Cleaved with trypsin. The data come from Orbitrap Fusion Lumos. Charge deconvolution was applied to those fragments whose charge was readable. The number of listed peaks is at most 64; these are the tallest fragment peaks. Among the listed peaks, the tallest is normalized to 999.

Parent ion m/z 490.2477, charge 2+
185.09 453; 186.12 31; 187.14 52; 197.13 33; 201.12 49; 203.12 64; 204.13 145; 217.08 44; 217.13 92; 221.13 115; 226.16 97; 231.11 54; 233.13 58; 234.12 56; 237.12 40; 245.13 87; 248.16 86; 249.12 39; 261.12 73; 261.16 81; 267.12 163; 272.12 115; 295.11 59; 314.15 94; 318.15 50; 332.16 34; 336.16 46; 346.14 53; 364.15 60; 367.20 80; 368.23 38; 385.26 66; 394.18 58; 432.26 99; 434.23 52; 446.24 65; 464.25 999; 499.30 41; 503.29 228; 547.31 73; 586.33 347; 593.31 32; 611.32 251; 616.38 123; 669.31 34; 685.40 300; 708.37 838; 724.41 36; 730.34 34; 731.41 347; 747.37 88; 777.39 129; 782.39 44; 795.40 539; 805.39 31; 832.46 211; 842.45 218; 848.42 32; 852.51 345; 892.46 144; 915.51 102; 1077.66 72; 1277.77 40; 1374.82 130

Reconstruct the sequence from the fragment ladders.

A precursor at m/z 490.2477 with charge 2+ means a neutral mass of 978.481 Da.

For the y series, read from the C-terminus and start from water plus a proton (19.018):
y2 204.13: +185.11 = a gap that could be G + K
y3 367.20: +163.07 = Y
y4 464.25: +97.05 = P
y5 611.32: +147.07 = F
y6 708.37: +97.05 = P
y7 795.40: +87.03 = S
y8 892.46: +97.06 = P
From: last y ion; to: whole peptide (MH+); difference: 87.03 = S

With a proton (1.007) as the starting point, the b ladder from the N-terminus reads:
b2 185.09: +184.08 = a gap that could be P + S
b3 272.12: +87.03 = S

From these steps alone: SPSPFPY[gap 185.11].

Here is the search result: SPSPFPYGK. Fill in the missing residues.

Gap 185.11 -> GK (185.116)
The whole peptide comes to 978.481 Da, against 978.481 measured.

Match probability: 0.99
Fragment assignments: 204.13 y2+, 367.20 y3+, 464.25 y4+, 611.32 y5+, 708.37 y6+, 795.40 y7+, 892.46 y8+, 185.09 b2+, 272.12 b3+, 186.12 y2-H2O+, 446.24 y4-H2O+, 777.39 y7-H2O+, 217.13 PF-CO internal, 233.13 PY-CO internal, 245.13 PF internal, 261.12 PY internal, 314.15 SPF-H2O internal, 318.15 PYG internal, 332.16 SPF internal